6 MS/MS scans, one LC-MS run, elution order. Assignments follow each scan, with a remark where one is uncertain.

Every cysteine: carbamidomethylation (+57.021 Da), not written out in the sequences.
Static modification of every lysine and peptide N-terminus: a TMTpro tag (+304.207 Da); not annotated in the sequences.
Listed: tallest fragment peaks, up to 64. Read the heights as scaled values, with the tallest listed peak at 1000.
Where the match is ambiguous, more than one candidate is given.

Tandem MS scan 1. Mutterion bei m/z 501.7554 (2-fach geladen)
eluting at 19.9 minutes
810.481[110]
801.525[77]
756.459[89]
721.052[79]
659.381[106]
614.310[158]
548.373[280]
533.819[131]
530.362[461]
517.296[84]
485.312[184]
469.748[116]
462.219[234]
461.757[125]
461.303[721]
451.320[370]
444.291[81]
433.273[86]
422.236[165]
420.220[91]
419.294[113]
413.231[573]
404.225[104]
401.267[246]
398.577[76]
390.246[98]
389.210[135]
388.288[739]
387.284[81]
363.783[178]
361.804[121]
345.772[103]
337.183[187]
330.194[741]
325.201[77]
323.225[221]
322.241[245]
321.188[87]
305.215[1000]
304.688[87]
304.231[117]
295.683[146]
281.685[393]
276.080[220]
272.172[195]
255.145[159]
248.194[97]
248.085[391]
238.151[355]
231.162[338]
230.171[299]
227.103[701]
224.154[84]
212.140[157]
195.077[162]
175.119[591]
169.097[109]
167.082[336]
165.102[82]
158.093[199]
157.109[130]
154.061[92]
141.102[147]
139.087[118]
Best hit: no confident match

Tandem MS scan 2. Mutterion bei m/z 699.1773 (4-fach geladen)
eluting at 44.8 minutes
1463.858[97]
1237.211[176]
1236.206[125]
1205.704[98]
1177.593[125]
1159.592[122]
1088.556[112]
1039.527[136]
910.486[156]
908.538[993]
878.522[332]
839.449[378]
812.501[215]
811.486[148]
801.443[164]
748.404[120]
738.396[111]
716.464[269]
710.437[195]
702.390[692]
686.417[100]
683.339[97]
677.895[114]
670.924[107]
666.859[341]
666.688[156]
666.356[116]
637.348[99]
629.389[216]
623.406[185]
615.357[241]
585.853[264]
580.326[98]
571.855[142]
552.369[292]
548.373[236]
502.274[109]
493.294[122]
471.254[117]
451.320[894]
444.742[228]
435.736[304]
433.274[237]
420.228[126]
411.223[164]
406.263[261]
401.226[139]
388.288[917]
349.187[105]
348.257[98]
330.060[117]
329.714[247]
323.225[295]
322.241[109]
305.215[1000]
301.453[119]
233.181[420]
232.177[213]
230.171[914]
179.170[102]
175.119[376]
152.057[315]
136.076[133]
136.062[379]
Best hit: not identified

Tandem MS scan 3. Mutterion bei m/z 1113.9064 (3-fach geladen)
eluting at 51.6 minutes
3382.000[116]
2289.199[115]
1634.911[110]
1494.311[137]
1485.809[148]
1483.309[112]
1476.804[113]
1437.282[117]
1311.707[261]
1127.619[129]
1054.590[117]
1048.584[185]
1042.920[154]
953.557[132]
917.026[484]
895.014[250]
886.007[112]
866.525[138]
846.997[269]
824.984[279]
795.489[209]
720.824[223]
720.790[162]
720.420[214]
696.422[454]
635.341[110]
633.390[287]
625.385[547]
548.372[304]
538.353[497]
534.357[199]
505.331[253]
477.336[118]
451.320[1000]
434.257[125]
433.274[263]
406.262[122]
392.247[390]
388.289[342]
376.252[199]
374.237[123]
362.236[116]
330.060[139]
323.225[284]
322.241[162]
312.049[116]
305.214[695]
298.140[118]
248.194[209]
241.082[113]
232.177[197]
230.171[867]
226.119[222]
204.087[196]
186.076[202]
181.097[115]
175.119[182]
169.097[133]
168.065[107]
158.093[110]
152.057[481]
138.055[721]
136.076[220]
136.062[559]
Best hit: SIQSVKTS(ph)RDAS(ph)PSSSSAVASSK - 55%; alternatively SIQSVKT(ph)SRDAS(ph)PSSSSAVASSK - 40%
Too few site-determining ions to place the modification firmly.
Labelled peaks, assuming the first: cleaved tag (305.21), b1 (392.25), y1 (451.32), a2 (477.34), b2 (505.33), y2 (538.35), y3 (625.39), b3 (633.39), y4 (696.42), b4 (720.42), y5 (795.49), b10-H3PO4++ (847.00), y6 (866.53), y7 (953.56), y9 (1127.62), y11 (1311.71)

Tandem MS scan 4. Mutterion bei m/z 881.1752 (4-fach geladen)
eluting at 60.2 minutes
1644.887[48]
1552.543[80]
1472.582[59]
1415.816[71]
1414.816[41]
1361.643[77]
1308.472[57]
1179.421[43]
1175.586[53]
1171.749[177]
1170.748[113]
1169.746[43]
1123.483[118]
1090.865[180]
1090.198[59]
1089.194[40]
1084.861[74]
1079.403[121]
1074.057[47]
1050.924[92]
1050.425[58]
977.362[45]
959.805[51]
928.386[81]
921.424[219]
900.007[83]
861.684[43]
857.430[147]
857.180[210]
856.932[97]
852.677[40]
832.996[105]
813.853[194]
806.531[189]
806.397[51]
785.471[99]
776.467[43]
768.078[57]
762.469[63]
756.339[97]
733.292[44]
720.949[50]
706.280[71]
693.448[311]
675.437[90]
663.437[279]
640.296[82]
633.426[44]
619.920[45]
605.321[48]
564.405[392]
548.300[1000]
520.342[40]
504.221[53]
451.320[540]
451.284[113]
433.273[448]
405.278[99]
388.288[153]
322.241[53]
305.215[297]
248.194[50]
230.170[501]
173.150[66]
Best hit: QNGSNDSDRY(ph)SDNDEDSKIELK - 40%; alternatively QNGS(ph)NDSDRYSDNDEDSKIELK - 25%; alternatively QNGSNDS(ph)DRYSDNDEDSKIELK - 15%; alternatively QNGSNDSDRYS(ph)DNDEDSKIELK - 10%
Too few site-determining ions to place the modification firmly.
Labelled peaks, assuming the first: cleaved tag (305.22), a1 (405.28), b1 (433.27), y1 (451.32), y2 (564.41), y5++ (619.92), int(SKI) (633.43), y6++ (663.44), y3-H2O (675.44), y3 (693.45), y7++ (720.95), int(SKIE) (762.47), y8-H2O++ (776.47), y8++ (785.47), y4 (806.53), y10++ (900.01)

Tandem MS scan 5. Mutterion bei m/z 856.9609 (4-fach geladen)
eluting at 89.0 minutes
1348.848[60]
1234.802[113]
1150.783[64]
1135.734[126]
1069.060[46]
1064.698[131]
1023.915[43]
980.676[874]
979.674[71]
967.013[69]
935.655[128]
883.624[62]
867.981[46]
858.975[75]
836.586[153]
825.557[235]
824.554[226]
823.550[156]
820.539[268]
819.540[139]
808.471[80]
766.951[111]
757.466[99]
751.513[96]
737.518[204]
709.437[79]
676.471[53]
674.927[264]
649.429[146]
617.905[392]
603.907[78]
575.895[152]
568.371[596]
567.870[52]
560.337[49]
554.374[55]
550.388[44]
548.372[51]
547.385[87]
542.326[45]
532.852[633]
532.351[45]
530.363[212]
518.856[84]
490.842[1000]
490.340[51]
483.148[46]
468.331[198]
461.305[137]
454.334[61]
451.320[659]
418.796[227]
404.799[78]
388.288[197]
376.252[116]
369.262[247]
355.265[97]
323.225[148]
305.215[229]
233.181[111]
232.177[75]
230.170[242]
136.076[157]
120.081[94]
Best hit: unidentified

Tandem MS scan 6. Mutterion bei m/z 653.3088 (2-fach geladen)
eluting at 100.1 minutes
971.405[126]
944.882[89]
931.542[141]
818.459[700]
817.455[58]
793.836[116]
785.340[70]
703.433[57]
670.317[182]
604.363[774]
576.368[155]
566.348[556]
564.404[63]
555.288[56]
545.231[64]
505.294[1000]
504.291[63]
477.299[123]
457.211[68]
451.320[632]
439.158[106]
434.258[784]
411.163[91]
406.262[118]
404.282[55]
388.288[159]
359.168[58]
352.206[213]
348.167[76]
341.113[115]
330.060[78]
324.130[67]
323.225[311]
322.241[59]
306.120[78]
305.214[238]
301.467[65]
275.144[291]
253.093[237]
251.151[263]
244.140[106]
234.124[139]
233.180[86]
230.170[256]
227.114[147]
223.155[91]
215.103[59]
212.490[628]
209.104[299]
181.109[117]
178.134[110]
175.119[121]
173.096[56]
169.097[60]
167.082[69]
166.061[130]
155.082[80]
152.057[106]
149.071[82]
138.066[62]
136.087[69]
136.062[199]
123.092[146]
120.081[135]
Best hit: unassigned

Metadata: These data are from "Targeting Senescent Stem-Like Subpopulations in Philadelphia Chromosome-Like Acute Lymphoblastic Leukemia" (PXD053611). The material is from Mus musculus. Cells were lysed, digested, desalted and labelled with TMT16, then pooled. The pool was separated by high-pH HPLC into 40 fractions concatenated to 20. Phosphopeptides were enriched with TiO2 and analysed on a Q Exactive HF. Sample conditions: run type: fraction series; material: leukemia cells from xenograft; health: CRLF2-rearranged Ph-like B-cell acute lymphoblastic leukemia; treatment: ruxolitinib in vivo; extract: TiO2 phosphopeptide enrichment; mixed channels: ruxolitinib 0, 3, 7, 28, 56 days in two xenograft models; fraction: 10. Proteins were proteolysed with trypsin. Spectra were recorded on Q Exactive HF using HCD fragmentation.